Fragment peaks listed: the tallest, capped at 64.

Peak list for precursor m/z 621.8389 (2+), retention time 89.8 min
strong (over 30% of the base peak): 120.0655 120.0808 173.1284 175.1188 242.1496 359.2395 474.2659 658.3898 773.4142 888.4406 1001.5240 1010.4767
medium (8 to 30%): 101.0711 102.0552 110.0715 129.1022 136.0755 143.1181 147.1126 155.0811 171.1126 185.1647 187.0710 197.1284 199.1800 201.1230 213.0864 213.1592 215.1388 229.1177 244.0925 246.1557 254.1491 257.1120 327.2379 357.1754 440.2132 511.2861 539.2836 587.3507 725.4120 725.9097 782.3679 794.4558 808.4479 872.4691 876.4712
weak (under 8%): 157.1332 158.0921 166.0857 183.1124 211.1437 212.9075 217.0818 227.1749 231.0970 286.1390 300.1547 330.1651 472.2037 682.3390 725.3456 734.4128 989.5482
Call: AGLLDDALN[Deamidated]LAR [0.99]
PTMs: deamidation on N9
Precursor error: +1.4 ppm
Cleavages seen: 9 of 11
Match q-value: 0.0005
Species: Stylophora pistillata
Observed mass: 1241.663 Da
Interpreted peaks:
- 175.1188: y1 +R
- 246.1557: y2 +A
- 359.2395: y3 +L
- 474.2659: y4 +N[Deamidated]
- 587.3507: y5 +L
- 658.3898: y6 +A
- 773.4142: y7 +D
- 888.4406: y8 +D
- 1001.5240: y9 +L
- 242.1496: b3 +AGL
- 158.0921: y1-NH3
- 101.0711: a2
- 143.1181: internal-GL-CO
- 171.1126: internal-GL
- 187.0710: internal-DA
- 199.1800: internal-LL-CO
- 201.1230: internal-LD-CO
- 227.1749: internal-LL
- 229.1177: internal-LD
- 300.1547: internal-DAL

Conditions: This one is from Stylophora pistillata. Bleached skeletal powder cross-linked with BS3 (5 or 10 mM), decalcified in 0.5 M EDTA into soluble and insoluble fractions, SDS-PAGE stacked, in-gel trypsin digestion; C18 reversed-phase LC-MS/MS on Q Exactive HF, cross-link search. Cleavage enzyme: trypsin. Data acquired on Q Exactive HF.